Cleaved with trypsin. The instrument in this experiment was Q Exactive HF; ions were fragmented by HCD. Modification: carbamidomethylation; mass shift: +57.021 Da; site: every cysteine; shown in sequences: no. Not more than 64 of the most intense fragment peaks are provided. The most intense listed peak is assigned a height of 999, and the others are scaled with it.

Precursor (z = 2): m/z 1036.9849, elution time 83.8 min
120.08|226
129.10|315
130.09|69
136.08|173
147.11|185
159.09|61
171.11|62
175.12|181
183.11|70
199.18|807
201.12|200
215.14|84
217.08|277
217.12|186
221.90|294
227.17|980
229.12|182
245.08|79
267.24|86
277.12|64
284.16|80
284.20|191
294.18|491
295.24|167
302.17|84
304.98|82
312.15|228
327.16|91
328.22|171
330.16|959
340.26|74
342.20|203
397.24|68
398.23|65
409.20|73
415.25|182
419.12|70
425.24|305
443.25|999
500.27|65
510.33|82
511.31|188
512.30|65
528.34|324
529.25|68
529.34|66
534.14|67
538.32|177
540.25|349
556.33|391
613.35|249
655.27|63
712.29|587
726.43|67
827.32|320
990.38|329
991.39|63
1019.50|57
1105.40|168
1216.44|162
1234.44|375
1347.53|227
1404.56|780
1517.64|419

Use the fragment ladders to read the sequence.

The 2+ precursor at m/z 1036.9849 corresponds to a neutral mass of 2071.955 Da.

y series, C-terminal residue first, counted from water plus a proton (19.018):
y1 147.11: +128.09 = K
y2 294.18: +147.07 = F
y3 409.20: +115.02 = D
y4 540.25: +131.05 = M
y5 655.27: +115.02 = D
y6 712.29: +57.02 = G
y7 827.32: +115.03 = possibly D
y8 990.38: +163.06 = Y
y9 1105.40: +115.02 = D
y10 1234.44: +129.04 = E
y11 1347.53: +113.09 = L/I
y12 1404.56: +57.03 = G
y13 1517.64: +113.08 = L/I
The gap from the last y ion to the whole peptide (MH+) is 555.32, which corresponds to a stretch that the mass alone does not identify

The b series is read from the N-terminus and starts from a proton (1.007):
b2 227.17: +226.16 = possibly L/I + L/I
b3 328.22: +101.05 = T
b4 443.25: +115.03 = D
b5 556.33: +113.08 = L/I
b7 726.43: +170.10 = a gap consistent with A + V, or G + L/I

Combined: [226.16 Da]TDLLGLEDY[115.03 Da]GDMDFK. These steps give only the mass of each gap. L is written for L/I.

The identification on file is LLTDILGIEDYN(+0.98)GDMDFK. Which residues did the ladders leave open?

226.16 = LL (calculated 226.168)
115.03 = N(+0.98) (calculated 115.027)
Calculated mass 2071.966 Da; observed 2071.955 Da.

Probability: 99%
Explained peaks:
120.08 → imm. F
129.10 → y1-H2O
130.09 → y1-NH3
136.08 → imm. Y
147.11 → y1
171.11 → internal-LG
199.18 → a2
201.12 → internal-DI-CO
215.14 → internal-LT
217.08 → internal-TD
227.17 → b2
229.12 → internal-DI
245.08 → internal-ED
284.20 → internal-ILG
294.18 → y2
312.15 → internal-LTD-H2O
328.22 → b3
330.16 → internal-LTD
342.20 → internal-DIL
409.20 → y3
415.25 → a4
419.12 → internal-N(+0.98)GDM
425.24 → b4-H2O
443.25 → b4
528.34 → a5
538.32 → b5-H2O
540.25 → y4
556.33 → b5
655.27 → y5
712.29 → y6
726.43 → b7
827.32 → y7
990.38 → y8
1105.40 → y9
1216.44 → y10-H2O
1234.44 → y10
1347.53 → y11
1404.56 → y12
1517.64 → y13